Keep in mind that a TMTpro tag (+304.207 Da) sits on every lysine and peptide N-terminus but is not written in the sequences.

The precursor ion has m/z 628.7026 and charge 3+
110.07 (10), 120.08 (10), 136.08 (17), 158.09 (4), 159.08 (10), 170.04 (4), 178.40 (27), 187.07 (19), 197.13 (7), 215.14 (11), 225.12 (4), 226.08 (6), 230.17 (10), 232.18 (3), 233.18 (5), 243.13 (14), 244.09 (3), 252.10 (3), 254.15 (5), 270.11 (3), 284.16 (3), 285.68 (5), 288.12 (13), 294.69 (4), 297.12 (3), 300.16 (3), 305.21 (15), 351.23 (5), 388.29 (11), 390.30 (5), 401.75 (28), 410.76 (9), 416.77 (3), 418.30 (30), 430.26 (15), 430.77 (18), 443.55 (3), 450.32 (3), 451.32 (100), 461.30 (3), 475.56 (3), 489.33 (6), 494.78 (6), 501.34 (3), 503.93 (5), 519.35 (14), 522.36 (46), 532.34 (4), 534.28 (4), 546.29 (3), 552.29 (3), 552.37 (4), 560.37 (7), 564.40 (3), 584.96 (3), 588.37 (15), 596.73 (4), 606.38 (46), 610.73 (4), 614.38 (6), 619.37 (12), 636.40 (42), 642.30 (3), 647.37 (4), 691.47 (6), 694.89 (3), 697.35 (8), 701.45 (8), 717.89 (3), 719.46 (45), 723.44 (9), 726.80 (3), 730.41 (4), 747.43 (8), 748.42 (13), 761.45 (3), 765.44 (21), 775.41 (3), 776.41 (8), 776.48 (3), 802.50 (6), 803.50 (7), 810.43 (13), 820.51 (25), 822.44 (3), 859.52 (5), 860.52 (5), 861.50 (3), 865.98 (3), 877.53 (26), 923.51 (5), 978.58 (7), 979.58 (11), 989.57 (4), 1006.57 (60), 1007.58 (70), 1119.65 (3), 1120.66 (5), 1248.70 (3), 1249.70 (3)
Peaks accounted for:
451.32 → y1
522.36 → y2
636.40 → y3
765.44 → y4
1007.58 → y6
418.30 → b1
519.35 → b2
606.38 → b3
719.46 → b4
820.51 → b5
877.53 → b6
1006.57 → b7
1119.65 → b8
1248.70 → b9
619.37 → y3-17
747.43 → y4-18
748.42 → y4-17
860.52 → y5-18
861.50 → y5-17
430.77 → y5-18^2+
989.57 → y6-18
501.34 → b2-18
588.37 → b3-18
701.45 → b4-18
802.50 → b5-18
859.52 → b6-18
390.30 → a1
691.47 → a4
978.58 → a7
159.08 → internal-TG
187.07 → internal-GE
197.13 → internal-LT-18
215.14 → internal-LT
225.12 → internal-EL-18
226.08 → internal-EN-18
243.13 → internal-EL
244.09 → internal-EN
270.11 → internal-TGE-18
288.12 → internal-TGE
300.16 → internal-GEL
305.21 → intact tag
1249.70 → b9 isotope
Potential peptides:
* ITSLTGELENAK | 99%
PTMs: only the fixed ones
Molecular formula: C70[13C]14H144N16[15N]4O27
Precursor error: -0.1 ppm
Cleavages seen: 11 of 11
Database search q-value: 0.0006
Organism: Saccharomyces cerevisiae
Neutral mass: 1883.086 Da

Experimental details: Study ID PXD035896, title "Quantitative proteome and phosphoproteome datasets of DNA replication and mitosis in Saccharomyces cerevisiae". Taxonomy: Saccharomyces cerevisiae. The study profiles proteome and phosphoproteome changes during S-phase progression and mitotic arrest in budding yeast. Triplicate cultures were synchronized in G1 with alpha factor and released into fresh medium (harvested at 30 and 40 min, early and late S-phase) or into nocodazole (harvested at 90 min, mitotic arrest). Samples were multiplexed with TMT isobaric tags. Experimental condition: strain: W303; material: cells; genotype: wild type; medium: YEPD (yeast extract, peptone, glucose); method: TMT isobaric labelling. Proteins were subjected to digestion with trypsin. Precursor fragmentation: HCD.